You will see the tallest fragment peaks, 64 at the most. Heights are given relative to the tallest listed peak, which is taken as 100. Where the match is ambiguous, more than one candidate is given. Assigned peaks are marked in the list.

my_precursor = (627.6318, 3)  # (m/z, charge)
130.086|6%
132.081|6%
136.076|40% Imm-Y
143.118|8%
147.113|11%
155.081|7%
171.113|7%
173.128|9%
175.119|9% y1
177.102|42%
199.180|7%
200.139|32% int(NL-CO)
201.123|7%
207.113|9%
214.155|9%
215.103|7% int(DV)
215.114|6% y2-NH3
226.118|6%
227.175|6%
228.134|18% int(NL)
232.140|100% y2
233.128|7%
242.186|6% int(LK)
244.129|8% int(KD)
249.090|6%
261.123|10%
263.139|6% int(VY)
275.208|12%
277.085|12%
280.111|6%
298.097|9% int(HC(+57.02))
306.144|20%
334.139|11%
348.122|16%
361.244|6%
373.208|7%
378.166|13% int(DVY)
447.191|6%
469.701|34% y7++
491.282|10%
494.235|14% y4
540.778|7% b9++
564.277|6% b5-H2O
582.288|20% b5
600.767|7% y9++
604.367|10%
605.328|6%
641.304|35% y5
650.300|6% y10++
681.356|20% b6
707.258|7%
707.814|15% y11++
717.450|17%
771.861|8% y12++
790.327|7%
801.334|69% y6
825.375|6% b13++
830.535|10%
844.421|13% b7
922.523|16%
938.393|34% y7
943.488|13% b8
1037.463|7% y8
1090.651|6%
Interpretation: (-17.03)-QNLKDVYVHC(+57.02)FFDGR (confidence 99%)
Theoretical neutral mass: 1879.8676 Da | Error: +3.2 ppm | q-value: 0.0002 | Protein match: 2,3-bisphosphoglycerate-independent phosphoglycerate mutase (gpmI, A3DBQ2) | Residues: 139-153 | Organism: Acetivibrio thermocellus | Measured neutral mass: 1879.874 Da | Stretches of unproven order: Q1-L3, F12-D13

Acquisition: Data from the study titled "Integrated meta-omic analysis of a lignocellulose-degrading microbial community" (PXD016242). The sample: organism: SEM1b microbial consortium (Ruminiclostridium thermocellum, Coprothermobacter proteolyticus, Methanothermobacter thermautotrophicus and others); material: cells from culture; medium: spruce cellulose medium; time: 23 h. Peptides were generated by digestion with trypsin. Instrument = Q Exactive; fragmentation = HCD.